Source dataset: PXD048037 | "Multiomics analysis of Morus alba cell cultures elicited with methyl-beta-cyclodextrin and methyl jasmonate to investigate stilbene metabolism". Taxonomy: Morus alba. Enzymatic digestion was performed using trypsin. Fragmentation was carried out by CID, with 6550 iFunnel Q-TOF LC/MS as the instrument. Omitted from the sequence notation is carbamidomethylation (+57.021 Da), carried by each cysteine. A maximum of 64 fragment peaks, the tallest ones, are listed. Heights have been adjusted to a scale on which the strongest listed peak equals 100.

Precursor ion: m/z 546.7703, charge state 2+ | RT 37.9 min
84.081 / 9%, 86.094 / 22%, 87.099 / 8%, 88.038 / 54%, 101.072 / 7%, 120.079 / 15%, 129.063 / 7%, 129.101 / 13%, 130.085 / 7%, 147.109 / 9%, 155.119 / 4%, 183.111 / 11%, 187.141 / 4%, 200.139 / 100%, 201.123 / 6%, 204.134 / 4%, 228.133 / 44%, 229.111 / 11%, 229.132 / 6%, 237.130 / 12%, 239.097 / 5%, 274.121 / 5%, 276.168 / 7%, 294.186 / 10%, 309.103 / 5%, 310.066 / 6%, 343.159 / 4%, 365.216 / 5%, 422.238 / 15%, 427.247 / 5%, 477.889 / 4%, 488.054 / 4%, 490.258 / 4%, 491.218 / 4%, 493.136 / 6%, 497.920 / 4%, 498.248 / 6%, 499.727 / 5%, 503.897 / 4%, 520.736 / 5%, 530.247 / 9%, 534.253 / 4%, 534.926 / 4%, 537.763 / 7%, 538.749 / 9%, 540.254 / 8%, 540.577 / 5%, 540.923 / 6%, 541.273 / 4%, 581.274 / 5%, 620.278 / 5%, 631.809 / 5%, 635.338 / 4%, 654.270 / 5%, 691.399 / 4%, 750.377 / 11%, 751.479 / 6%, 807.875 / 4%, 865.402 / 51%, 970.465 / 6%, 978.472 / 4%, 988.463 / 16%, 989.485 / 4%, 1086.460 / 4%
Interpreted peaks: 147.109 (y1); 365.216 (y3); 422.238 (y4); 635.338 (y6); 750.377 (y7); 865.402 (y8); 978.472 (y9); 228.133 (b2); 343.159 (b3); 129.101 (y1-18); 130.085 (y1-17); 276.168 (y2-18); 654.270 (b6-17); 200.139 (a2); 537.763 (parent-18^2+); 84.081 (immonium K-17); 86.094 (immonium L/I); 88.038 (immonium D); 120.079 (immonium F)
First choice: NLDDNVGAFK (prob. 99%)
Precursor mass error: +1.2 ppm
Explained intensity: 59%
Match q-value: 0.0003